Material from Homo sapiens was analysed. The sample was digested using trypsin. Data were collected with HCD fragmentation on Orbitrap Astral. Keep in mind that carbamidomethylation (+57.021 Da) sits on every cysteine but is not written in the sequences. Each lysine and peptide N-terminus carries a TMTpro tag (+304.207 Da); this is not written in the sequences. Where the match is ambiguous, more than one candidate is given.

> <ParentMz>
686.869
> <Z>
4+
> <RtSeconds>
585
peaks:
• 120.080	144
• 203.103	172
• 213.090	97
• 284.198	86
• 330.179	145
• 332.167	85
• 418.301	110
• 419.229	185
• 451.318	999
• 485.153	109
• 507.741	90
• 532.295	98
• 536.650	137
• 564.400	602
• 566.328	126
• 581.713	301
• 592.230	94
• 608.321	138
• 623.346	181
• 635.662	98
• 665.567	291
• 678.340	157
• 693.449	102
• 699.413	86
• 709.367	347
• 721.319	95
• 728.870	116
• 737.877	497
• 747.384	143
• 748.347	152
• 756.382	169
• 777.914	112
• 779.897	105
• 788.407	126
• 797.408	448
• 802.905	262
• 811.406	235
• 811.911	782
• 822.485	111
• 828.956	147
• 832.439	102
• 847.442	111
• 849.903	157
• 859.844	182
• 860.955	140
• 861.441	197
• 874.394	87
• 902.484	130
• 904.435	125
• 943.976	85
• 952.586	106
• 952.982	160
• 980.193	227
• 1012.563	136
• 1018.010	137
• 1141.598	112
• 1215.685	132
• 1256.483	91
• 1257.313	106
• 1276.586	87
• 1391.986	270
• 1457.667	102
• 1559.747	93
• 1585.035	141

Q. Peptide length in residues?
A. Peptide length = 19 residues.

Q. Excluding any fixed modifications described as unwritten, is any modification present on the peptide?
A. No.

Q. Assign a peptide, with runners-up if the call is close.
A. IVDRIDNDGDGFVTTEELK
Conf.: high

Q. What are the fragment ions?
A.
| m/z | ion |
|---|---|
| 451.32 | y1 |
| 564.40 | y2 |
| 693.45 | y3 |
| 822.49 | y4 |
| 418.30 | b1 |
| 623.35 | b8++ |
| 709.37 | b10++ |
| 737.88 | b11++ |
| 811.41 | b12++ |
| 860.96 | b13++ |
| 728.87 | b11-H2O++ |
| 802.91 | b12-NH3++ |
| 952.98 | b15-H2O++ |
| 1018.01 | b16-NH3++ |
| 120.08 | imm(F) |